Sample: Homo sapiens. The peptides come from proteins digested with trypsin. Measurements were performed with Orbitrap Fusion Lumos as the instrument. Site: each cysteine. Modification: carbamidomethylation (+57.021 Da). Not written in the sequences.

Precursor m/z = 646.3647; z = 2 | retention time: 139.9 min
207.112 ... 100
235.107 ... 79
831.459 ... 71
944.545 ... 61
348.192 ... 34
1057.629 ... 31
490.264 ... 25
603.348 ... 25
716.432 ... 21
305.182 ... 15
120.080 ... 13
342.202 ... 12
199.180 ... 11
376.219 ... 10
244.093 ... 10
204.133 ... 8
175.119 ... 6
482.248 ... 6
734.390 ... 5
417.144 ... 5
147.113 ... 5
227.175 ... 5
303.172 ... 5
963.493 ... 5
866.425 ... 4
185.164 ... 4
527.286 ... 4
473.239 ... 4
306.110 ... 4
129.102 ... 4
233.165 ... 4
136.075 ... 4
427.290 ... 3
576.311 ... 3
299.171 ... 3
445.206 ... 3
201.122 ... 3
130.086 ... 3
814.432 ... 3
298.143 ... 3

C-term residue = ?
Lysine, K.

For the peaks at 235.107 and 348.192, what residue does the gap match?
The spacing of 113.085 matches leucine or isoleucine (L/I), whose residue mass is 113.084.

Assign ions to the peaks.
imm F (120.080) | y1-H2O+ (129.102) | y1-NH3+ (130.086) | y1+ (147.113) | int. LL-CO (199.180) | y2+ (204.133) | a2+ (207.112) | int. LL (227.175) | b2+ (235.107) | int. LNA (299.171) | y3+ (305.182) | int. LLD (342.202) | b3+ (348.192) | y4+ (376.219) | y5-NH3+ (473.239) | y5+ (490.264) | y6+ (603.348) | y7+ (716.432) | y8-NH3+ (814.432) | y8+ (831.459) | y9+ (944.545) | y10+ (1057.629)

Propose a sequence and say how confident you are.
1. SFLLDLLNATGK - 0.99